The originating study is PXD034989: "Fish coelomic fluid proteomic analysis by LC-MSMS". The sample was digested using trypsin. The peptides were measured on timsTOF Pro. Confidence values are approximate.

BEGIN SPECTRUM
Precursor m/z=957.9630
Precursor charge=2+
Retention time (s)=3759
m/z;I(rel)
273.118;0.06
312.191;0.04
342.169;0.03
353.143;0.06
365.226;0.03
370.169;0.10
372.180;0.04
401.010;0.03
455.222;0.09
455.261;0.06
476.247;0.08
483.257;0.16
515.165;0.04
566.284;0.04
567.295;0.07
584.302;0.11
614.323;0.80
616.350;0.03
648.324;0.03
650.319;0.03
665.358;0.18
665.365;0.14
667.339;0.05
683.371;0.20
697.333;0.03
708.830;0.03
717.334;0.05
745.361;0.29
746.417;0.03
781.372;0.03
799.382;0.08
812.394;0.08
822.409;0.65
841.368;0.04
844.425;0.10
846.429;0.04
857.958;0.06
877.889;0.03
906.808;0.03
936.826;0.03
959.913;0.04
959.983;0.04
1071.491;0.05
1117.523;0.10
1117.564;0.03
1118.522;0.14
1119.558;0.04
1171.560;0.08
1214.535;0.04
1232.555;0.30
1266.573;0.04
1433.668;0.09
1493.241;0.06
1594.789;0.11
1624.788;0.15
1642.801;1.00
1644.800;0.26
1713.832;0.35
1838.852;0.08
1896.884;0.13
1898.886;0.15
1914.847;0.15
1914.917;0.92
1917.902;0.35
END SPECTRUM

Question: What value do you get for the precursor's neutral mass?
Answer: The calculation (m/z − 1.00728) × 2 returns 1913.911 Da.

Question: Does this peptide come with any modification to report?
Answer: No reportable modification.

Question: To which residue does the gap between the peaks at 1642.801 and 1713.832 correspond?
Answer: The match is alanine (A): gap 71.031, residue mass 71.037.

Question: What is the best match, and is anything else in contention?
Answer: SNAPITVDGTDVMPEVNR
ID confidence: firm, 99%
Next best: n/a

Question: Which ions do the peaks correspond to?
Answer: b3 at 273.118, int. PIT at 312.191, b4-NH3 at 353.143, b4 at 370.169, a5 at 455.261, b5 at 483.257, b6-H2O at 566.284, b6 at 584.302, y5 at 614.323, b7-H2O at 665.358, b7 at 683.371, y6 at 745.361, b8-NH3 at 781.372, y7 at 844.425, b11 at 1071.491, y10 at 1117.523, y11-H2O at 1214.535, y11 at 1232.555, y15-H2O at 1624.788, y15 at 1642.801, y16 at 1713.832, precursor at 1914.917

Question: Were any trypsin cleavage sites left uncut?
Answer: It has none.

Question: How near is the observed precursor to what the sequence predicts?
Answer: Since the calculated m/z is 957.9649, the error works out to -2.0 ppm.

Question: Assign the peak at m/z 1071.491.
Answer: You are looking at b11 at m/z 1071.491, which corresponds to the first 11 residues (SNAPITVDGTD), charge 1+.